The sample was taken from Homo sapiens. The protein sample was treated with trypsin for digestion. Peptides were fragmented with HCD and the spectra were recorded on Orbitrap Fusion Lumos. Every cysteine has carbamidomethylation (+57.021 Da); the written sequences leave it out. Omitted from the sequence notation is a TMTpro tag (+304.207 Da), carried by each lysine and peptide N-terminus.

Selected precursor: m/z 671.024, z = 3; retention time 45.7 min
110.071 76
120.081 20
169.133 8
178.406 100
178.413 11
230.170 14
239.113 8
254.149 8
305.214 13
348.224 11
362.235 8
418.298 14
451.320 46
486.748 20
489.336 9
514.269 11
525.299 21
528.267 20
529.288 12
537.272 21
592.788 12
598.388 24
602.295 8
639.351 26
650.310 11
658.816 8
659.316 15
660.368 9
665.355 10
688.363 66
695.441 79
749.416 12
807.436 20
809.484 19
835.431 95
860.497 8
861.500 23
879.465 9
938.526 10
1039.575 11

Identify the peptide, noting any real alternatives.
GYYFHTENPFK, 99%

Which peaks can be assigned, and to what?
{"835.431": "b4", "695.441": "y3", "110.071": "imm(H)", "688.363": "b3", "451.320": "y1", "598.388": "y2", "525.299": "b2", "537.272": "b6++", "807.436": "a4", "120.081": "imm(F)", "486.748": "b5++", "528.267": "b6-H2O++", "809.484": "y4", "305.214": "intact tag", "592.788": "b7-H2O++", "1039.575": "y6", "348.224": "y3++", "665.355": "p-NH3+++", "938.526": "y5", "660.368": "a3", "239.113": "HT internal", "362.235": "b1", "658.816": "b8++"}

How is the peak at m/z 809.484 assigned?
mz=809.484; ion=y4; description=the last 4 residues (NPFK), charge 1+

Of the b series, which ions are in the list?
b1, b2, b3, b4, b5, b6 and b8.

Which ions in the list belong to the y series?
y1, y2, y3, y4, y5 and y6.

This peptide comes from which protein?
PEX5-related protein (PEX5L, Q8IYB4), residues 314 to 324.